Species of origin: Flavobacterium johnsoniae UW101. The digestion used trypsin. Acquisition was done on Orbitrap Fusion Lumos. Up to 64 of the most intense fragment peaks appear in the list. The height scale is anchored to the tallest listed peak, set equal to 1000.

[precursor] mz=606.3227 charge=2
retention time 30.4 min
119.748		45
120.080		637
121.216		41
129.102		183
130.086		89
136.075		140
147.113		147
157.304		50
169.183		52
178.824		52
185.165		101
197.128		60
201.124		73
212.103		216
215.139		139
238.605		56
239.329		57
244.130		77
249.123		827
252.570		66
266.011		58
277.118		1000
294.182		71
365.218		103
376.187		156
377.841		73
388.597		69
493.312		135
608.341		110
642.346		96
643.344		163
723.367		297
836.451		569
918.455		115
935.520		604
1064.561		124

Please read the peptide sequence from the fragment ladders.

With m/z 606.3227 and charge 2+, the precursor has a neutral mass of 1210.631 Da.

y series (read from the C-terminus; start 19.018, water plus a proton):
y1 147.113: +128.095 = K
y2 294.182: +147.069 = F
y3 365.218: +71.036 = A
y4 493.312: +128.094 = K
y5 608.341: +115.029 = D
y6 723.367: +115.026 = D
y7 836.451: +113.084 = L/I
y8 935.520: +99.069 = V
y9 1064.561: +129.041 = E
End of the y ladder to MH+: 147.08 = F

b ladder, starting at 1.007 for a proton, read from the N-terminus:
b2 277.118: +276.111 = a mass that would fit E + F
b3 376.187: +99.069 = V
b? 918.455: +542.268 = a stretch that the mass alone does not identify
Subtracting water and the last b ion from MH+: 275.17 = a mass that would fit F + K

The sequence assigned to this spectrum is FEVLDDKAFK, and its computed mass is 1210.623 Da. These steps cannot tell L from I.

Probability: 90%
Ions assigned:
imm(F): 120.080
y(1)-H2O+: 129.102
y(1)-NH3+: 130.086
y(1)+: 147.113
int DK: 244.130
a(2)+: 249.123
b(2)+: 277.118
y(2)+: 294.182
y(3)+: 365.218
b(3)+: 376.187
y(4)+: 493.312
y(5)+: 608.341
y(6)+: 723.367
y(7)+: 836.451
b(8)+: 918.455
y(8)+: 935.520
y(9)+: 1064.561